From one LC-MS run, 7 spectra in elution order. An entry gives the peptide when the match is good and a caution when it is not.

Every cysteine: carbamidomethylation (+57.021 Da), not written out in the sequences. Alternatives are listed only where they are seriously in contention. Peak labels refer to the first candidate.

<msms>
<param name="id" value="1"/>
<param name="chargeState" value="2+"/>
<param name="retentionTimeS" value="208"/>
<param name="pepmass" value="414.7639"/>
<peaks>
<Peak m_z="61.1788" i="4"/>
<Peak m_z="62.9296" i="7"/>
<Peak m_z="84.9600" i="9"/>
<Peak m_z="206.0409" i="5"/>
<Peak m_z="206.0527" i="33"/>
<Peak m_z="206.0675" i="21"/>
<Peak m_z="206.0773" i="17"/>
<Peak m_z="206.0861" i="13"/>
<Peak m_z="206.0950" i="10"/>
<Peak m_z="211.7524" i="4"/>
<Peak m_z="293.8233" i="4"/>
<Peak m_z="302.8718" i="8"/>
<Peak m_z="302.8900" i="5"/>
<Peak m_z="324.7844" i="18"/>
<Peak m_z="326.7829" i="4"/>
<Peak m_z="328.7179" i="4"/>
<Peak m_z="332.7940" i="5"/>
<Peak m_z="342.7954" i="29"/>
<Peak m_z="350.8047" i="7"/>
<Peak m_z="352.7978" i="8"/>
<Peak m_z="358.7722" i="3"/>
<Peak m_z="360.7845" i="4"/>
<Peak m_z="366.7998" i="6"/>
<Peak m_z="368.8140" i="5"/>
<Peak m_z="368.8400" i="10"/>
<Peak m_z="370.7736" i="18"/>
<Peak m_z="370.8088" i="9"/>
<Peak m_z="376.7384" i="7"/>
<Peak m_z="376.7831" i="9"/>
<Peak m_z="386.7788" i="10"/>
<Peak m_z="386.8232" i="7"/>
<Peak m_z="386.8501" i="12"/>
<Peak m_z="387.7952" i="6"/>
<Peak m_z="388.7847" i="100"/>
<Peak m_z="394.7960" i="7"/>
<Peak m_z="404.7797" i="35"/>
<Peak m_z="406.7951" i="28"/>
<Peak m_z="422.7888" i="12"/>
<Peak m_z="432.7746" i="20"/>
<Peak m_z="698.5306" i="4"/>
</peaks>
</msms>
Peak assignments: no assignments
Rank 1: none found

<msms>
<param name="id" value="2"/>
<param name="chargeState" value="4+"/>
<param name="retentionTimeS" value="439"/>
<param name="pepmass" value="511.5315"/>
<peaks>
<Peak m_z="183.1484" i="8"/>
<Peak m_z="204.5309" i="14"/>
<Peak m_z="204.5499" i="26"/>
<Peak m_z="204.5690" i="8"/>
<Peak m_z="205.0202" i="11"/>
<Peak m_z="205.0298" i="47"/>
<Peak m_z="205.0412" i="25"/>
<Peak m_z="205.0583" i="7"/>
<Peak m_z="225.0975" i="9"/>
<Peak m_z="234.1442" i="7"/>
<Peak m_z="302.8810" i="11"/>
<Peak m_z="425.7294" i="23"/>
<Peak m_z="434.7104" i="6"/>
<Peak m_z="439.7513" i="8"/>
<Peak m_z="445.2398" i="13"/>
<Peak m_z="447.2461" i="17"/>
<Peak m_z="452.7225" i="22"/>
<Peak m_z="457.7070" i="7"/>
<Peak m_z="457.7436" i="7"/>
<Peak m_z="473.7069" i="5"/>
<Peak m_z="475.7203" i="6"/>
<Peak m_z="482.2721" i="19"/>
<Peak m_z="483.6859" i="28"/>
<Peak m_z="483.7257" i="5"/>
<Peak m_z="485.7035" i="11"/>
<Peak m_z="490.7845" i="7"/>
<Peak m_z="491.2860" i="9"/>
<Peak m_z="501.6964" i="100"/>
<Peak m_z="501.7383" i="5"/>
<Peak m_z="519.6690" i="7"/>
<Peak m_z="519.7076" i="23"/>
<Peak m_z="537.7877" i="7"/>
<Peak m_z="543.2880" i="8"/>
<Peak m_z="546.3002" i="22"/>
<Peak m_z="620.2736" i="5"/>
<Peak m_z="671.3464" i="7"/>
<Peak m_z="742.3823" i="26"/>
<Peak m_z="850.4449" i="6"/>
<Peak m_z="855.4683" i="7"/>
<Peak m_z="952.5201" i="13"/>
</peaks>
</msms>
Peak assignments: 543.2880 y5, 671.3464 y6, 742.3823 y7, 855.4683 y8, 952.5201 y9, 850.4449 b8, 425.7294 b8^2, 482.2721 b9^2, 546.3002 b10^2, 537.7877 b10-NH3^2
Rank 1: KKGQHAAEIQPLAQSHATK [good]
Share of listed intensity explained: 23%
Order not fixed by the main ion series: K1-E8, S15-K19

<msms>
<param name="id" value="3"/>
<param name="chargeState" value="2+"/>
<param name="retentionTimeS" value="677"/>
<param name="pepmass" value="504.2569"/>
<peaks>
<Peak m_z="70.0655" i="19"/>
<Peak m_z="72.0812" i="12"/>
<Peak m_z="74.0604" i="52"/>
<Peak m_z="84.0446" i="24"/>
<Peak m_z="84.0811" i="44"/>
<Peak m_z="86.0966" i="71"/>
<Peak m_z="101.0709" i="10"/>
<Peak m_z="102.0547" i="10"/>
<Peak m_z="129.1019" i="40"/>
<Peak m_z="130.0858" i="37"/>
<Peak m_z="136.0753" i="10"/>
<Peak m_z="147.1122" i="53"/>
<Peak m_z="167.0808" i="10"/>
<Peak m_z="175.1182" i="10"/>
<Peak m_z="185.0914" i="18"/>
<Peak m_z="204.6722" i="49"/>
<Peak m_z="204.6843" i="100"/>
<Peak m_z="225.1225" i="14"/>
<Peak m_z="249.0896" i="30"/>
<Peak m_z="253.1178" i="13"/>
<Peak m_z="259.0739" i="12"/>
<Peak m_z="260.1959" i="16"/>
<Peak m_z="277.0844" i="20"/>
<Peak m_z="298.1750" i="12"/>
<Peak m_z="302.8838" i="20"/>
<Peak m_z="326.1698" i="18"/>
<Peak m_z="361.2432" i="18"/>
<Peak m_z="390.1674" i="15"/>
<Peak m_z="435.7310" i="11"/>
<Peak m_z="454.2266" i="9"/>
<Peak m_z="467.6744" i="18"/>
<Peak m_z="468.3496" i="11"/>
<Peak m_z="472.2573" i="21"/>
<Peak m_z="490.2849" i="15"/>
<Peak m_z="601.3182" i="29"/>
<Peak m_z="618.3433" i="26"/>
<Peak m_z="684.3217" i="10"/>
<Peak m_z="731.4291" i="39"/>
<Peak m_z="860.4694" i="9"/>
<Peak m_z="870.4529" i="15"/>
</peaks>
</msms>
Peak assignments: 147.1122 y1, 260.1959 y2, 361.2432 y3, 490.2849 y4, 618.3433 y5, 731.4291 y6, 860.4694 y7, 277.0844 b2, 390.1674 b3, 129.1019 y1-H2O, 130.0858 y1-NH3, 601.3182 y5-NH3, 259.0739 b2-H2O, 326.1698 b3-CH4SO, 454.2266 b4-CH4SO, 684.3217 b6-CH4SO, 249.0896 a2, 472.2573 parent-CH4SO^2, 74.0604 immonium T, 84.0446 immonium E-H2O, 84.0811 immonium K-NH3, 86.0966 immonium L/I, 101.0709 immonium Q, 102.0547 immonium E
Rank 1: M[+15.9949]ELQETIK [firm]
Share of listed intensity explained: 65%
Order not fixed by the main ion series: none

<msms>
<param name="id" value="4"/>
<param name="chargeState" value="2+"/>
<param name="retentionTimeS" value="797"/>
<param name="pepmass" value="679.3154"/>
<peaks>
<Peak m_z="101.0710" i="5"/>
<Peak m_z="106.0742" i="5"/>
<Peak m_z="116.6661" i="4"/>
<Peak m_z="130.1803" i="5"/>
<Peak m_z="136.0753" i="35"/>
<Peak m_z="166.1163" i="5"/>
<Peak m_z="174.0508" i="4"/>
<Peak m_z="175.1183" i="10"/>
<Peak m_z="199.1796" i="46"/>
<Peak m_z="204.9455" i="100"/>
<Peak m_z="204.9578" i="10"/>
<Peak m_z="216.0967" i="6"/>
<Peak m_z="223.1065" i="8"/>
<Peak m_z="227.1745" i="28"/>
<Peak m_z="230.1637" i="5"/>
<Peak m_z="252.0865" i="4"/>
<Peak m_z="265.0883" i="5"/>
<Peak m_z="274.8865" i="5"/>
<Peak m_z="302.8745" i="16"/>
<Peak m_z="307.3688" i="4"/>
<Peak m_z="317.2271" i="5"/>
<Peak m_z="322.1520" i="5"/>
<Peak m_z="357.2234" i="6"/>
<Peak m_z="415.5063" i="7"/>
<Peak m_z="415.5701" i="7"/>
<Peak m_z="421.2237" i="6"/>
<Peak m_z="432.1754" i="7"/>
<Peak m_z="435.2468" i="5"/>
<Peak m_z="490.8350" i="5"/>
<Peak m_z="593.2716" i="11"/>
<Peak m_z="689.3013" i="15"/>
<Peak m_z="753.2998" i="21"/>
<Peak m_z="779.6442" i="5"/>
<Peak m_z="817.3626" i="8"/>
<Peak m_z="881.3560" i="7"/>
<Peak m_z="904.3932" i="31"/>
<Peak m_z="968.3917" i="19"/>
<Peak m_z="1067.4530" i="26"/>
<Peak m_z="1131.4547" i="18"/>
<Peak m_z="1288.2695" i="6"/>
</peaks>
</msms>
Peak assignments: 175.1183 y1, 322.1520 y2, 421.2237 y3, 593.2716 y5, 753.2998 y6, 881.3560 y7, 968.3917 y8, 1131.4547 y9, 227.1745 b2, 357.2234 y3-CH4SO, 689.3013 y6-CH4SO, 817.3626 y7-CH4SO, 432.1754 y7-H2O^2, 904.3932 y8-CH4SO, 1067.4530 y9-CH4SO, 199.1796 a2, 216.0967 int(SQ), 101.0710 immonium Q, 136.0753 immonium Y
Rank 1: ILYSQCGDVM[+15.9949]R [firm]
Share of listed intensity explained: 59%
Order not fixed by the main ion series: G7-D8

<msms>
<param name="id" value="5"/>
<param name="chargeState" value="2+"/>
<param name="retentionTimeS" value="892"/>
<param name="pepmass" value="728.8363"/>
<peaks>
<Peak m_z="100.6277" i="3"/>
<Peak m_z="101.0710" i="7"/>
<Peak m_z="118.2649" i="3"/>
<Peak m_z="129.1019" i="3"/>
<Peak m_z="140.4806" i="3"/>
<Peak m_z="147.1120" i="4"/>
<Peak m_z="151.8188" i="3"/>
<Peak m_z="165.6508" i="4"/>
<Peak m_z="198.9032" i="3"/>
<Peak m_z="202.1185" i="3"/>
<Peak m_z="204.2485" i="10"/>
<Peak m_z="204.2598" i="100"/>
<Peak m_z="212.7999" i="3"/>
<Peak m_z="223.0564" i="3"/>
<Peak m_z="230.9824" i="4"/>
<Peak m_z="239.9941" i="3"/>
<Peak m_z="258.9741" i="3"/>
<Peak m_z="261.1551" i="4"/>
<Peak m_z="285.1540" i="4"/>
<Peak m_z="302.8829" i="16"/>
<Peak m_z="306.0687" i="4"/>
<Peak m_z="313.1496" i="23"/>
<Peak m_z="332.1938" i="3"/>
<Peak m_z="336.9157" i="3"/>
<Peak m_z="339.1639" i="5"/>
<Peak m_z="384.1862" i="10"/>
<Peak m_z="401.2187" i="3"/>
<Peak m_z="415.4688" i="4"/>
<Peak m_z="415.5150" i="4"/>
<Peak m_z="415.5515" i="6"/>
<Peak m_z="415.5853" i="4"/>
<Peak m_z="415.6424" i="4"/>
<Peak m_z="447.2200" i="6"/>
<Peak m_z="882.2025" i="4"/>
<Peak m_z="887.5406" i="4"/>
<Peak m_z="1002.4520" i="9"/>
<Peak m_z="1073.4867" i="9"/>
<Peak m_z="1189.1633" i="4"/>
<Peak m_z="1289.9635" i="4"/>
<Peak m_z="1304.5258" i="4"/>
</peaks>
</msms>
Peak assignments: 147.1120 y1, 261.1551 y2, 332.1938 y3, 447.2200 y4, 1002.4520 y9, 129.1019 y1-H2O, 101.0710 immonium Q
Rank 1: TGQAPGFSYTDANK [tentative] / TGQPAGFSYTDANK [speculative]

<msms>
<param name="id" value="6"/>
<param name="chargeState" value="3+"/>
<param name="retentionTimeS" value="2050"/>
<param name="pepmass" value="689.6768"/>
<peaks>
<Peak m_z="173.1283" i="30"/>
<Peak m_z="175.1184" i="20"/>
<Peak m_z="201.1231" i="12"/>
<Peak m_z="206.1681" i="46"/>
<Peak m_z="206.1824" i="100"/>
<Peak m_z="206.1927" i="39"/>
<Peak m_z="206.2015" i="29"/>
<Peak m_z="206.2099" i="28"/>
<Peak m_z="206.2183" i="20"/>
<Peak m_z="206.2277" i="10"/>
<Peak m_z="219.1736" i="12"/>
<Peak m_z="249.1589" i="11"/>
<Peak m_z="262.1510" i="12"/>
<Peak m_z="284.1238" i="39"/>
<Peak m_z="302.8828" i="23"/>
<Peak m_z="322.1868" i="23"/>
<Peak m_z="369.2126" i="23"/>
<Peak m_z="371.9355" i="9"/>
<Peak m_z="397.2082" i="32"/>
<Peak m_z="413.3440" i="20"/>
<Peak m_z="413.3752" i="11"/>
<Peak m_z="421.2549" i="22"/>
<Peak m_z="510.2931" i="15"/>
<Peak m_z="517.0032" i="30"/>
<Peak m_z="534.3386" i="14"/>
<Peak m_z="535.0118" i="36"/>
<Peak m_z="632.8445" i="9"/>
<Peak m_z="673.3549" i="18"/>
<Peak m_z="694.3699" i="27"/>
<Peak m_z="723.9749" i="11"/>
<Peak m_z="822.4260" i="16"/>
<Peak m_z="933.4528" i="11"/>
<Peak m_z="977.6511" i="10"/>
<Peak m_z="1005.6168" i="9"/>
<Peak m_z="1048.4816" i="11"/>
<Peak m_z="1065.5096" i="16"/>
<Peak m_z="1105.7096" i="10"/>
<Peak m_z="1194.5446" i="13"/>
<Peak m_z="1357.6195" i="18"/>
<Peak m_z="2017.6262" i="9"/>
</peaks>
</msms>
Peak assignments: 175.1184 y1, 322.1868 y2, 421.2549 y3, 534.3386 y4, 694.3699 y5, 822.4260 y6, 1065.5096 y8, 1194.5446 y9, 1357.6195 y10, 201.1231 b2, 369.2126 b4, 933.4528 y7-NH3, 1048.4816 y8-NH3, 173.1283 a2, 284.1238 int(PAD), 397.2082 int(LPAD), 510.2931 int(PADIL), 673.3549 int(PADILY)
Rank 1: SLPADILYEDQQCLVFR [firm]
Share of listed intensity explained: 42%
Order not fixed by the main ion series: S1-L2, P3-A4, D5-L7, D10-Q11

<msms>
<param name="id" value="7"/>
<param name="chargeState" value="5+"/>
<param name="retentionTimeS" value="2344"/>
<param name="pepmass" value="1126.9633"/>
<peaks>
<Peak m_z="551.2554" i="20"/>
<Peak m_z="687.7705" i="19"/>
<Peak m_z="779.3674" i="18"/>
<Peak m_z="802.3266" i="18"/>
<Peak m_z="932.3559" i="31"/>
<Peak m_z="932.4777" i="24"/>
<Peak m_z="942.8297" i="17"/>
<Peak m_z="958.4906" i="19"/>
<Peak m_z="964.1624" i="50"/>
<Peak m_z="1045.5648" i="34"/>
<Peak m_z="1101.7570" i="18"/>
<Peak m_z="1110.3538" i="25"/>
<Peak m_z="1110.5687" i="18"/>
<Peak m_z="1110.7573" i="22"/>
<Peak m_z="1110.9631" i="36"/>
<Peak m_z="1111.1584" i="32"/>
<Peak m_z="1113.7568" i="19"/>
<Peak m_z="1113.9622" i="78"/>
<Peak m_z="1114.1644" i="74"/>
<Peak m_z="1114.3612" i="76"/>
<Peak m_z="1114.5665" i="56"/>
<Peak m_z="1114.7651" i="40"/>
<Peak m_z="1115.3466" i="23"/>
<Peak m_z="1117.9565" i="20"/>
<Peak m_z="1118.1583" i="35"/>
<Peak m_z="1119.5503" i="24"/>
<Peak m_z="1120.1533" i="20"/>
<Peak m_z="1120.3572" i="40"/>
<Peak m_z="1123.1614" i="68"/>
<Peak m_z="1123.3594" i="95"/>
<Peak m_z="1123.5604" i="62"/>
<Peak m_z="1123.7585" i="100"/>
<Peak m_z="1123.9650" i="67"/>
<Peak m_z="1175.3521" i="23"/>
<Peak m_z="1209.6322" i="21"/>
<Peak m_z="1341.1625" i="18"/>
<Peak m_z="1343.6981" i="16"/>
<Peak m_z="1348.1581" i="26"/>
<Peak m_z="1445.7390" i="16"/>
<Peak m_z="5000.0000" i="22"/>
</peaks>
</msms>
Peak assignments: no assignments
Rank 1: no peptide assigned

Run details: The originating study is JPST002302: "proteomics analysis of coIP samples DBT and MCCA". Derived from Mus musculus. The sample: treatment: anti-MCCA antibody pull-down. The digesting enzyme was trypsin. Peptides were fragmented with HCD and the spectra were recorded on Q Exactive.